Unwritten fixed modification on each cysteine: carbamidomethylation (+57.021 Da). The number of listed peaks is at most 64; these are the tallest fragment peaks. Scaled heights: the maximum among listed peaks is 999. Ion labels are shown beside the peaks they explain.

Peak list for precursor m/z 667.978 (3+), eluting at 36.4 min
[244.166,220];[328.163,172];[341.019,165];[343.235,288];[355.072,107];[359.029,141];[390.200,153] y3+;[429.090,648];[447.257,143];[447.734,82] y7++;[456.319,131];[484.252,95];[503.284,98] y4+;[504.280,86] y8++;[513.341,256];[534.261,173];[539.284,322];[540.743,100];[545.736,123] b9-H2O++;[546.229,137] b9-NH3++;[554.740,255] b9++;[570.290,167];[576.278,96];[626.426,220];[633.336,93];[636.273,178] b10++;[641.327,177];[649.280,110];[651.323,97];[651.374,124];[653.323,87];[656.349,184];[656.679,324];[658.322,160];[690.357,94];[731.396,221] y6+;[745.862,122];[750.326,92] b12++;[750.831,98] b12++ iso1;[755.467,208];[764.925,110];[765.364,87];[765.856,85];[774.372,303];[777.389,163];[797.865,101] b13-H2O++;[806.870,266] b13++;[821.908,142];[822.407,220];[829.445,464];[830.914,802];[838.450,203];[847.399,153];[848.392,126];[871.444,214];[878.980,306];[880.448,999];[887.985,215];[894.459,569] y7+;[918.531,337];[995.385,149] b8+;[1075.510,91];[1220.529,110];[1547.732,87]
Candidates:
- SHNYSYDQLYDLINEK (0.90)
Modified residues: none
Chemical formula: C89H128N22O31
Monoisotopic mass: 2000.9116 Da
Intensity explained: 20%
Bonds covered: 5 of 15
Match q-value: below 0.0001
Precursor neutral mass: 2000.912 Da

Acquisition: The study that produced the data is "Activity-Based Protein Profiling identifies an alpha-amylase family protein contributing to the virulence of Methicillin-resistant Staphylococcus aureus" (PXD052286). Source species: Staphylococcus aureus. Sample conditions: strain: USA300 JE2; material: cells; medium: tryptic soy agar with 100 mM MgCl2; time: 24 h growth; extract: streptavidin enrichment of probe-labelled proteins. Protease: trypsin. The mass spectrometer used was LTQ Orbitrap, with CID as the fragmentation method.